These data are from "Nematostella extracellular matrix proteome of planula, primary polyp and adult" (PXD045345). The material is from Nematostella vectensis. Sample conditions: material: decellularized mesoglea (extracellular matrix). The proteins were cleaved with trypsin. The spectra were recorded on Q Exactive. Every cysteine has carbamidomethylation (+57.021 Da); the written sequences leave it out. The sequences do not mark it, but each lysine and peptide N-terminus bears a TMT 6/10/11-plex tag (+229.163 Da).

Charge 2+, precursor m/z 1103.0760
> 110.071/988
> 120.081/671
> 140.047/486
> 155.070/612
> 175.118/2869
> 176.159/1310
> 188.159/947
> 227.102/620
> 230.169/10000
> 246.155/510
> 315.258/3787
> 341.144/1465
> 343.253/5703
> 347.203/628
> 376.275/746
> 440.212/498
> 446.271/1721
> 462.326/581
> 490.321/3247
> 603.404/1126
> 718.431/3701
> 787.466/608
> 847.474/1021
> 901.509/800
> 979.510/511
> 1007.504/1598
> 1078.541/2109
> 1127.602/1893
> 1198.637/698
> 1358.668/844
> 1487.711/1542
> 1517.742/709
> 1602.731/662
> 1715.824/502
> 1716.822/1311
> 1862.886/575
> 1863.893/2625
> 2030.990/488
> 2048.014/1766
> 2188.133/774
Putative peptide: IFLDECAPENVLEVTAR - very high
Elemental formula: C94[13C]4H158N23[15N]O31S
Explained intensity: 81%
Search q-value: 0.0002
From protein: E3 ubiquitin-protein ligase (NEMVEDRAFT_v1g22099, A7S4U7)
Taxon: Nematostella vectensis
Neutral mass: 2204.137 Da
Assignments:
175.118 → y1
246.155 → y2
347.203 → y3
446.271 → y4
787.466 → y7
901.509 → y8
1127.602 → y10
1198.637 → y11
1358.668 → y12
1487.711 → y13
1602.731 → y14
1715.824 → y15
1862.886 → y16
343.253 → b1
490.321 → b2
603.404 → b3
718.431 → b4
847.474 → b5
1007.504 → b6
1078.541 → b7
1517.742 → b11
315.258 → a1
462.326 → a2
979.510 → a6
227.102 → internal PE
341.144 → internal PEN
440.212 → internal PENV
120.081 → imm(F)
230.169 → cleaved tag